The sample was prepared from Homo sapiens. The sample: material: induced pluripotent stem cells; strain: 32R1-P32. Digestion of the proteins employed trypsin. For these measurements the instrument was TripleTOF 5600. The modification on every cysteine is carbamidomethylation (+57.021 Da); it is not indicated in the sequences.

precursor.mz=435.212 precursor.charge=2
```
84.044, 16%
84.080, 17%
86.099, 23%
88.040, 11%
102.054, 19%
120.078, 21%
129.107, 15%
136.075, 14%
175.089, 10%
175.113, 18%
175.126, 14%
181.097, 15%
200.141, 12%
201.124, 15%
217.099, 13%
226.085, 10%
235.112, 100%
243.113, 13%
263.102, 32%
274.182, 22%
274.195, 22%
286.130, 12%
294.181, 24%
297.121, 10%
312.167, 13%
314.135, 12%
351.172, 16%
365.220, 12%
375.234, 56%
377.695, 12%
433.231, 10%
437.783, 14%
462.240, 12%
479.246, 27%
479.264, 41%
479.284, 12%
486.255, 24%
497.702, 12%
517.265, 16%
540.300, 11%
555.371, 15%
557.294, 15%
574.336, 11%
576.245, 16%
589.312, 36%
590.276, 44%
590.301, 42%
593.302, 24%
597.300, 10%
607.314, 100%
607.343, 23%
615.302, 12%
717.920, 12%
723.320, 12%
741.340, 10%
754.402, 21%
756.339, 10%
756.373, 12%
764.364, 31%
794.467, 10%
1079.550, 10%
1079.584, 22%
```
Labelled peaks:
ion	m/z
a2	235.112
y5	607.314
y5-NH3	590.301
y4	479.264
b2	263.102
y2	294.181
y6	754.402
Imm-F	120.078
Imm-Q-NH3	84.044
b5	576.245
b6	723.320
y3	365.220
y6++	377.695
y4-NH3	462.240
a1	88.040
Interpretation: DFQNAFK
Estimated confidence: 99%
Formula: C40H56N10O12
Monoisotopic mass: 868.4079 Da
Backbone bonds with an ion: 6 of 6
Order not fixed by the main ion series: none